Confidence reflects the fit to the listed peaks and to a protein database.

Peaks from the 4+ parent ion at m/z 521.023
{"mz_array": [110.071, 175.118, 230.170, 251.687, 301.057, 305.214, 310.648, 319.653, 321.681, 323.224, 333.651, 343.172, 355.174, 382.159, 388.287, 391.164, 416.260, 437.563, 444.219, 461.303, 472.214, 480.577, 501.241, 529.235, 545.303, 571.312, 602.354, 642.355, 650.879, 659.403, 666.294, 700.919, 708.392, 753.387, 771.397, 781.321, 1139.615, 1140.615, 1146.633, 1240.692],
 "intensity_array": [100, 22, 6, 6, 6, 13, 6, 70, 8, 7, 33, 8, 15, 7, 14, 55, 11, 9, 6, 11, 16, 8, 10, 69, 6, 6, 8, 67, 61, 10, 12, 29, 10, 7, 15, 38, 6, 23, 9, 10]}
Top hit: RGEEGHDPK[TMTpro]EPEQLR [confident]
Chemical formula: C81[13C]7H142N26[15N]2O30
Matched intensity: 73%
Backbone bonds with an ion: 11 of 14
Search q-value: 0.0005
From protein: Heterogeneous nuclear ribonucleoprotein A3 (HNRNPA3, P51991)
Organism: Homo sapiens
Observed mass: 2080.063 Da
Ion assignments: 110.07 immonium H, 175.12 y1, 305.21 tag ion, 321.68 y5 2+, 333.65 b6 2+, 343.17 b3, 382.16 b7-H2O 2+, 391.16 b7 2+, 416.26 y3, 437.56 b9 3+, 444.22 a4, 472.21 b4, 480.58 b10 3+, 501.24 a5, 529.24 b5, 545.30 y4, 602.35 y7 2+, 642.36 y5, 650.88 y8 2+, 659.40 int(PK[TMTpro]E), 666.29 b6, 708.39 y9 2+, 753.39 y6-H2O, 771.40 y6, 781.32 b7

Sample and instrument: Material from Homo sapiens was analysed. Proteolysis: trypsin. The mass spectrometer used was Orbitrap Exploris 480, with HCD as the fragmentation method.